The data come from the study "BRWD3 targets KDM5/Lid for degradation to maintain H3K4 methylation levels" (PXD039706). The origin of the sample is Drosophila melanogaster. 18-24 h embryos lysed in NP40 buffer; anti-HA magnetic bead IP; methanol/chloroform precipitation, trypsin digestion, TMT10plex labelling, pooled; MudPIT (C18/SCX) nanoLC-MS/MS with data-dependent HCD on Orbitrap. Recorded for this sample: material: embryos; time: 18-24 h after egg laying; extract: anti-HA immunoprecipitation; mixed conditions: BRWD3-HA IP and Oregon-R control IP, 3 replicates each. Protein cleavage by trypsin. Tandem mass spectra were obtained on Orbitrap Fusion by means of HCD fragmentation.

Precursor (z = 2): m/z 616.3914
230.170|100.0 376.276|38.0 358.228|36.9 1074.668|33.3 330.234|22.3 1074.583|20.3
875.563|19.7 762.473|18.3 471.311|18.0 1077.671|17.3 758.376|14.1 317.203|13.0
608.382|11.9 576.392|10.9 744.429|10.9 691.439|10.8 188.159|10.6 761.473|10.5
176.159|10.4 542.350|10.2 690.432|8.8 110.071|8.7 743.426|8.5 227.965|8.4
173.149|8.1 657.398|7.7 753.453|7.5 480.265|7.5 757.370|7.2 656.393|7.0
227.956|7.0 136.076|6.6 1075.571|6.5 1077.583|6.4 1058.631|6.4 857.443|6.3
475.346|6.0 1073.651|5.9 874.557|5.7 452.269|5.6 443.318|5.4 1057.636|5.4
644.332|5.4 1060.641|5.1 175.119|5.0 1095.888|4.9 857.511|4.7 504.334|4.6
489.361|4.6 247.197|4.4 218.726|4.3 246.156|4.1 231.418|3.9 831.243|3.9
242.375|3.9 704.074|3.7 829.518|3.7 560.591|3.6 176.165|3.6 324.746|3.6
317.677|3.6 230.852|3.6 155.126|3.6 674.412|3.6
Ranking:
- (+229.16)-QLANSIK(+229.16) (50%)
- (+229.16)-QIANSLK(+229.16) (50%)
I/L variants: identical fragment masses.
Neutral mass: 1230.768 Da
Assignments, taking the likeliest candidate: [(376.276, "y1+"), (489.361, "y2+"), (576.392, "y3+"), (690.432, "y4+"), (761.473, "y5+"), (874.557, "y6+"), (358.228, "b1+"), (471.311, "b2+"), (542.350, "b3+"), (656.393, "b4+"), (743.426, "b5+"), (330.234, "a1+"), (443.318, "a2+"), (230.170, "tag ion")]